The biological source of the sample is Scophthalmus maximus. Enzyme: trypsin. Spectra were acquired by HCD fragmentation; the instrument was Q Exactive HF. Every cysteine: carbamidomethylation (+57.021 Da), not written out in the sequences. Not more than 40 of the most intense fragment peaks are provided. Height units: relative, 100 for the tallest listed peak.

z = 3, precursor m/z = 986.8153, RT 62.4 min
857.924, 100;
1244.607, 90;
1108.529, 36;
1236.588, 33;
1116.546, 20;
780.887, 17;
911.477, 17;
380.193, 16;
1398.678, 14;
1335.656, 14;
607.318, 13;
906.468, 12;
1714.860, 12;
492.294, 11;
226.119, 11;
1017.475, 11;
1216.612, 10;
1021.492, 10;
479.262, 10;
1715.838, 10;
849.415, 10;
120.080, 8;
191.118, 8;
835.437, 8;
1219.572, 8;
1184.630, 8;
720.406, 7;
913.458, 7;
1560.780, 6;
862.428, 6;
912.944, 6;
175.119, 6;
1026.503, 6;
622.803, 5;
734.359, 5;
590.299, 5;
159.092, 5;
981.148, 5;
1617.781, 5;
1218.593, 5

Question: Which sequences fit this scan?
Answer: AFDPFRGPEVQPGPQVQSDADIDAFVR [99%]

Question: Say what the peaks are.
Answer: imm F 120.08 | y1 175.12 | a2 191.12 | internal-QP 226.12 | internal-QPGP 380.19 | internal-PGPQV 479.26 | y4 492.29 | y5-NH3 590.30 | y5 607.32 | b11^2+ 622.80 | y6 720.41 | b6 734.36 | y14^2+ 780.89 | y7 835.44 | y16-NH3^2+ 849.42 | y16^2+ 857.92 | y8 906.47 | y17-H2O^2+ 912.94 | precursor-NH3^3+ 981.15 | b9 1017.48 | y9 1021.49 | y10 1108.53 | b10 1116.55 | a11 1216.61 | y11-NH3 1219.57 | y11 1236.59 | b11 1244.61 | y12 1335.66 | b13 1398.68 | y14 1560.78 | y15 1617.78 | y16 1714.86

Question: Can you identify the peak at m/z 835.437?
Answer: The peak at m/z 835.437 is y7: the last 7 residues (DIDAFVR), charge 1+.